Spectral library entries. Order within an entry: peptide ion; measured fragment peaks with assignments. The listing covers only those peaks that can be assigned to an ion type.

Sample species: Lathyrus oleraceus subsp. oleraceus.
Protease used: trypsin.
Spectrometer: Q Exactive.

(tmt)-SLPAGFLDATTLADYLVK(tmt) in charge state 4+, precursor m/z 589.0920
120.081 51 imm(F)
136.076 33 imm(Y)
159.076 4 int(DA-28)
185.092 9 int(TT-18)
185.128 2 int(LA)
187.071 5 int(DA)
187.144 6 int(TL-28)
203.103 2 int(TT)
215.139 4 int(TL)
226.118 2 int(PAG)
229.118 5 int(LD)
230.170 17 cleaved tag
251.103 5 int(DY-28)
270.108 3 int(DAT-18)
279.098 3 int(DY)
288.118 2 int(DAT)
289.207 2 a_1
300.155 6 int(LDA)
317.202 18 b_1
350.135 5 int(ADY)
376.187 3 int(FLD)
376.276 69 y_1
401.203 2 int(LDAT)
402.291 10 a_2
412.276 3 b_2-18
430.286 49 b_2
433.208 2 int(GFLD)
475.344 78 y_2
527.339 10 b_3
570.381 11 a_4
598.376 21 b_4
601.297 2 int(PAGFLD)
627.402 6 a_5
655.397 100 b_5
751.491 9 y_4
774.470 29 a_6
802.466 72 b_6
866.521 8 y_5
915.551 12 b_7
937.560 8 y_6
1030.573 12 b_8
1101.613 4 b_9
Conf.: 0.99

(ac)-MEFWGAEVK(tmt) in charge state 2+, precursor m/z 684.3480
120.081 49 imm(F)
146.063 38 a_1
159.092 49 imm(W)
174.058 97 b_1
201.087 3 int(AE)
230.170 40 cleaved tag
244.108 9 int(WG)
249.123 11 int(EF-28)
258.109 6 int(GAE)
259.108 15 int(EF-18)
277.118 3 int(EF)
303.101 97 b_2
306.160 10 int(FW-28)
315.145 6 int(WGA)
334.155 7 int(FW)
359.249 3 y_1-17
376.275 100 y_1
391.176 5 int(FWG)
422.174 7 a_3
444.187 3 int(WGAE)
450.169 15 b_3
475.344 61 y_2
586.376 10 y_3-18
604.387 36 y_3
636.248 11 b_4
675.424 25 y_4
693.271 7 b_5
714.435 4 y_5-18
732.445 85 y_5
918.525 17 y_6
Conf.: 0.99

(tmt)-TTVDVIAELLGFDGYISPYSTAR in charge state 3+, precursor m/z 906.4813
120.081 9 imm(F)
136.076 15 imm(Y)
175.119 9 y_1
201.087 7 int(AE)
201.122 4 int(TV)
230.170 14 cleaved tag
243.134 4 int(EL)
314.170 7 int(VDV)
330.144 5 int(SPY-18)
331.217 10 b_1
348.155 7 int(SPY)
646.361 56 b_4
694.350 11 y_6
745.428 100 b_5
781.383 29 y_7
858.506 63 b_6
894.469 10 y_8
929.547 35 b_7
1058.593 23 b_8
1114.558 20 y_10
Conf.: 0.99

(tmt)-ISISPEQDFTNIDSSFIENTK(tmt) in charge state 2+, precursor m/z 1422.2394
120.081 9 imm(F)
230.170 100 cleaved tag
314.133 5 int(SPE)
315.259 18 a_1
343.255 34 b_1
355.161 12 int(PEQ)
376.275 11 y_1
402.292 6 a_2
412.277 8 b_2-18
430.287 64 b_2
470.190 7 int(PEQD)
477.323 11 y_2
515.376 16 a_3
543.370 20 b_3
591.366 17 y_3
630.404 34 b_4
720.410 14 y_4
833.493 8 y_5
1154.625 14 y_8
Conf.: 0.99

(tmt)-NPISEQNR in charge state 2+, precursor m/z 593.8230
112.087 6 imm(R-17)
158.092 7 y_1-17
175.119 27 y_1
230.170 100 cleaved tag
272.135 12 y_2-17
289.162 4 y_2
298.176 6 int(PIS)
316.218 26 a_1
344.213 53 b_1
400.193 7 y_3-17
417.220 10 y_3
441.266 14 b_2
526.354 7 a_3
554.350 8 b_3
585.309 6 p-17^2+
623.373 7 b_4-18
633.295 13 y_5
641.382 12 b_4
742.428 9 a_5
770.423 9 b_5
843.433 44 y_7
1186.634 50 p
Conf.: 0.99

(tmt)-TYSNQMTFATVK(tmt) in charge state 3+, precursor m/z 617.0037
120.081 65 imm(F)
136.076 9 imm(Y)
230.170 100 cleaved tag
303.223 6 a_1
331.218 19 b_1
376.275 88 y_1
466.286 5 a_2
475.344 27 y_2
494.282 41 b_2
553.320 6 a_3
563.303 11 b_3-18
576.391 45 y_3
581.313 28 b_3
629.417 6 y_4-18
647.430 29 y_4
667.361 13 a_4
695.356 57 b_4
794.497 9 y_5
795.423 13 a_5
806.392 8 b_5-17
823.417 53 b_5
895.553 8 y_6
954.461 7 b_6
1037.494 12 b_7-18
Conf.: 0.99